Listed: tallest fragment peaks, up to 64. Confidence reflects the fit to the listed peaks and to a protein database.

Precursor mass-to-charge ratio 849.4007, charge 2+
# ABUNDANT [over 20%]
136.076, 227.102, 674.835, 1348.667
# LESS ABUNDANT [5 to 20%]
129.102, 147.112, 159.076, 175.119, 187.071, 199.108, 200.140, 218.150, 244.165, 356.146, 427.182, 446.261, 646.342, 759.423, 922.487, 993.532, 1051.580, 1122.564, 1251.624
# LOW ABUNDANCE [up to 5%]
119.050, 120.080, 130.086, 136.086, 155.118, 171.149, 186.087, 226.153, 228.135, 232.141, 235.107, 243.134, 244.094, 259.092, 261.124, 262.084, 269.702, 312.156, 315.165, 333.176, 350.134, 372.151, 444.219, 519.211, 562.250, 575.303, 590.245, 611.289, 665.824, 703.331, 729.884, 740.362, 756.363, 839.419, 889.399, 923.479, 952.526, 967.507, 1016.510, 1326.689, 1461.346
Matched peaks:
ion	m/z
y1	147.11
y2	218.15
y3	333.18
y4	446.26
y5	575.30
y6	646.34
y7	759.42
y8	922.49
y9	993.53
y10	1122.56
y12	1348.67
y12 2+	674.84
y13 2+	756.36
b2	187.07
b3	350.13
y1-H2O	129.10
y1-NH3	130.09
y2-H2O	200.14
y3-H2O	315.17
y12-H2O 2+	665.82
a2	159.08
internal-PE-CO	199.11
internal-PE	227.10
internal-AY	235.11
internal-EL	243.13
internal-EE	259.09
internal-YP	261.12
internal-PEE	356.15
internal-PEEA	427.18
internal-YPEE	519.21
internal-PEEAY	590.25
internal-PEEAYI	703.33
imm Y	136.08
Rank 1: DAYPEEAYIAELDAK [almost certain]
PTMs: none
Molecular formula: C76H112N16O28
Calculated monoisotopic mass: 1696.7832 Da
Matched intensity: 78%
Bond coverage: 12 of 14
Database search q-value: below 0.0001
Residues whose order the peaks leave open: D1-A2, P4-E5

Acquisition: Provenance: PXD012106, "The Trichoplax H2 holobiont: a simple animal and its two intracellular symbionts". The sample comes from Trichoplax sp. H2. Sample details: material: whole animals. Protein digestion was performed with trypsin. Acquisition: HCD on Q Exactive.